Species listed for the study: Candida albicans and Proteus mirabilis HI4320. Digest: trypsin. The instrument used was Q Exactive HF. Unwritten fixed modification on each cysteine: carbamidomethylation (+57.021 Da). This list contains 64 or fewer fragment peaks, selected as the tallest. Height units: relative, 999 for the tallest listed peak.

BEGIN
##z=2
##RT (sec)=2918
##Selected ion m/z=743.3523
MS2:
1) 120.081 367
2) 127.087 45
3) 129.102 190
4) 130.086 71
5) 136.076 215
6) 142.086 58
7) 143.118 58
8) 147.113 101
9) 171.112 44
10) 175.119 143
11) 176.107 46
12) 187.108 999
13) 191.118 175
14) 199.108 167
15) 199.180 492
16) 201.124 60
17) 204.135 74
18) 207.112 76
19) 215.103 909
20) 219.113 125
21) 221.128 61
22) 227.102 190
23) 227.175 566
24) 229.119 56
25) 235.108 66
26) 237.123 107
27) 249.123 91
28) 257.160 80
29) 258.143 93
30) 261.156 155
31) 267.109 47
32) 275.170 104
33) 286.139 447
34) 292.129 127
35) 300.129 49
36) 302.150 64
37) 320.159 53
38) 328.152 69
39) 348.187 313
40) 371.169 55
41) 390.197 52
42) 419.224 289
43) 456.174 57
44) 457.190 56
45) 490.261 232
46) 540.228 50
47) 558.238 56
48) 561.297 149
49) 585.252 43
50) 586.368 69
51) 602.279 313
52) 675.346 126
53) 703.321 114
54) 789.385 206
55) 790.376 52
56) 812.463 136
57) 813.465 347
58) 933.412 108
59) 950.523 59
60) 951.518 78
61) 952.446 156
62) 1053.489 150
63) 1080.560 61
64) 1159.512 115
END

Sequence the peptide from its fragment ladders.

For precursor m/z 743.3523 and charge 2+: neutral mass 1484.690 Da.

The y-ion series, read from the C-terminus, with a start of 19.018 (water plus a proton):
y1 147.113: +128.095 = K
y2 204.135: +57.022 = G
y3 261.156: +57.021 = G
y4 348.187: +87.031 = S
y5 419.224: +71.037 = A
y6 490.261: +71.037 = A
y7 561.297: +71.036 = A
y8 675.346: +114.049 = N
y9 789.385: +114.039 = N
y10 952.446: +163.061 = Y
y11 1053.489: +101.043 = T
Delta mass, final y ion to intact peptide (MH+): 432.21 = an unread stretch

b series, read from the N-terminus, beginning at a proton (1.007):
b2 215.103: +214.096 = a mass that would fit D + V
b3 286.139: +71.036 = A

Given the precursor mass, the b ion at 286.139 and the y ion at 1053.489 break bonds that are 147.08 apart: F

Putting the steps together: {214.096}AFTYNNAAASGGK. This is not a full sequence.

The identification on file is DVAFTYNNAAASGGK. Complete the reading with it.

DV weighs 214.095, for the gap of 214.096.
The peptide's calculated mass is 1484.690 Da.

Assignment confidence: very high
Fragment assignments:
120.081 → immonium F
129.102 → y1-H2O+
130.086 → y1-NH3+
136.076 → immonium Y
143.118 → internal VA-CO
147.113 → y1+
171.112 → internal VA
187.108 → a2+
191.118 → internal AF-CO
204.135 → y2+
215.103 → b2+
219.113 → internal AF
221.128 → internal FT-CO
249.123 → internal FT
258.143 → a3+
261.156 → y3+
286.139 → b3+
300.129 → internal NNA
302.150 → internal AFT-H2O
320.159 → internal AFT
348.187 → y4+
371.169 → internal NNAA
419.224 → y5+
490.261 → y6+
561.297 → y7+
675.346 → y8+
789.385 → y9+
952.446 → y10+
1053.489 → y11+
Probably mixed in: LLVPETETPDDQK/2 at m/z 742.88, with b2+ 227.175, y2+ 275.170, y3+ 390.197, y5+ 602.279, y6+ 703.321, y8+ 933.412, y10+ 1159.512